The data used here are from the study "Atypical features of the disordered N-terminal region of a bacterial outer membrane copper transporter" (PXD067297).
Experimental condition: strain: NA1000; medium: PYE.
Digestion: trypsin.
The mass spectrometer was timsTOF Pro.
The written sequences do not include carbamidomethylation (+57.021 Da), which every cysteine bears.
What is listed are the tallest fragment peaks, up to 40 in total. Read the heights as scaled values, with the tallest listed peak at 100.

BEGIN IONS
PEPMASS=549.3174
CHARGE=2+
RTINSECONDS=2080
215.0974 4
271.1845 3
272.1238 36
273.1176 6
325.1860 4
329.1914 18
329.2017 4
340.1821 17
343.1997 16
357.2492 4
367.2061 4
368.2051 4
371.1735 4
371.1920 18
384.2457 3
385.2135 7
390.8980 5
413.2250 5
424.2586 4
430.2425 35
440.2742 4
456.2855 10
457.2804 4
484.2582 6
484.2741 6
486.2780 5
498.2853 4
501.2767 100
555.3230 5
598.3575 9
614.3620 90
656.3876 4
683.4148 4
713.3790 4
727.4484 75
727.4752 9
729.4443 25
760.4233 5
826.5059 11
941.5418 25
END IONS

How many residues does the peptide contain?
It contains 11 residues.

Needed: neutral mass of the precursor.
Evaluating 2 × (m/z − 1.00728) gives 1096.620 Da.

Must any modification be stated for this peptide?
The answer is no.

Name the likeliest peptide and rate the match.
1. GVDVLIATPGR [99%]

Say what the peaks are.
y3+ +PGR (329.1914), y4+ +T (430.2425), y5+ +A (501.2767), y6+ +I (614.3620), y7+ +L (727.4484), y8+ +V (826.5059), y9+ +D (941.5418), b3+ +GVD (272.1238), b4+ +V (371.1920), b5+ +L (484.2741), y5-NH3+ (484.2582), a4+ (343.1997)

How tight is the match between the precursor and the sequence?
The calculated value is m/z 549.3193, and the resulting error is -3.5 ppm.

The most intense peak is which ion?
That's y5+ at m/z 501.2767, in other words the last 5 residues (ATPGR), charge 1+.

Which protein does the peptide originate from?
DEAD-box ATP-dependent RNA helicase RhpA (rhlB, A0A0H3C8I9), residues 123 to 133.